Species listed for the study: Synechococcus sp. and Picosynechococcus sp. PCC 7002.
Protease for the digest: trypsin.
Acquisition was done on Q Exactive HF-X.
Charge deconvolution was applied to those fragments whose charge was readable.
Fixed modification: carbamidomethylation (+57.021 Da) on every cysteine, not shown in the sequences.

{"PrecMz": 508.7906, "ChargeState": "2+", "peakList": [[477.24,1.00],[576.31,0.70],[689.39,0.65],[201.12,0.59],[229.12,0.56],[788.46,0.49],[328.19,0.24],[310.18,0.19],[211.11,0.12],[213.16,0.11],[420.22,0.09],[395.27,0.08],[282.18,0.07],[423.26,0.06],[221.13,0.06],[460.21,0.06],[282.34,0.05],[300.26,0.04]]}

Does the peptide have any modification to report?
No, none.

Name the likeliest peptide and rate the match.
EVVLVGGSTR
Est. probability: 0.99

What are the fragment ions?
m/z 201.12: a2
m/z 211.11: b2-H2O
m/z 213.16: int. VL
m/z 229.12: b2
m/z 310.18: b3-H2O
m/z 328.19: b3
m/z 420.22: y4
m/z 423.26: b4-H2O
m/z 460.21: y5-NH3
m/z 477.24: y5
m/z 576.31: y6
m/z 689.39: y7
m/z 788.46: y8

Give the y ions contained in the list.
y4, y5, y6, y7 and y8.

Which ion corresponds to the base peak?
The ion observed at m/z 477.24 is y5. It represents the last 5 residues (GGSTR), charge 1+.